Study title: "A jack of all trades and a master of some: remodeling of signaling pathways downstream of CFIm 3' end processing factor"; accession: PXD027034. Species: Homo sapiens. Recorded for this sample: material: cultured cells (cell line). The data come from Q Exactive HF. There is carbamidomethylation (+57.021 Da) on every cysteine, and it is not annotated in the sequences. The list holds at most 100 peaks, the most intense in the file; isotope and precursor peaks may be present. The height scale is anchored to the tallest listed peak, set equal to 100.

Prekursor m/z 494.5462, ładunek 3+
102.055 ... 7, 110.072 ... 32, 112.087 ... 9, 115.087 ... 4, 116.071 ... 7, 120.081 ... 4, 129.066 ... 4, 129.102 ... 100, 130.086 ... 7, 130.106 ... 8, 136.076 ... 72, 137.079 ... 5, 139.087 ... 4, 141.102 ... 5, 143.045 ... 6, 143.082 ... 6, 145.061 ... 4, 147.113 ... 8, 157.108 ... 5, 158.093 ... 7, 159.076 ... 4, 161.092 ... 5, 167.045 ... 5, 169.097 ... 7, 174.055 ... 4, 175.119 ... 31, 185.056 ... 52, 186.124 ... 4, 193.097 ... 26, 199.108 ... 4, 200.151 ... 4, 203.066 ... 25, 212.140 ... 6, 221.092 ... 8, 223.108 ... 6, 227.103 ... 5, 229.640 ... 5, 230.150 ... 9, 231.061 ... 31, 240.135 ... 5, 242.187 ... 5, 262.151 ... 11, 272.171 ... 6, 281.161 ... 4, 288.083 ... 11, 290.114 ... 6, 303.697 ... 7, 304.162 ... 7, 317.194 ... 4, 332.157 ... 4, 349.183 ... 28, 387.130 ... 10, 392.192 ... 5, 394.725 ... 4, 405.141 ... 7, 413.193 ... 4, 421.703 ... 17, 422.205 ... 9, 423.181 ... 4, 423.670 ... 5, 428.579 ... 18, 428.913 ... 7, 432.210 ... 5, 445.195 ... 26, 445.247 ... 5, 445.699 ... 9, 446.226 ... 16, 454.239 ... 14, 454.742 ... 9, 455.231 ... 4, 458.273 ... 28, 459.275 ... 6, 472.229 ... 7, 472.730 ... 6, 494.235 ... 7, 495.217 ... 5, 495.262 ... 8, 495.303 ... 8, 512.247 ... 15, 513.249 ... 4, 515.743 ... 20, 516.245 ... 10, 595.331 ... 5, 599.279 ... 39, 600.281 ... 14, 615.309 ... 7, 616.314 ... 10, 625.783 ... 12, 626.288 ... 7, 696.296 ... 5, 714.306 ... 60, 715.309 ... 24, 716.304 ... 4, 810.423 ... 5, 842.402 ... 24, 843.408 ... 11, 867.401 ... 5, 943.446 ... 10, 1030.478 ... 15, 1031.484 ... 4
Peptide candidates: unknown
Measured neutral mass: 1480.617 Da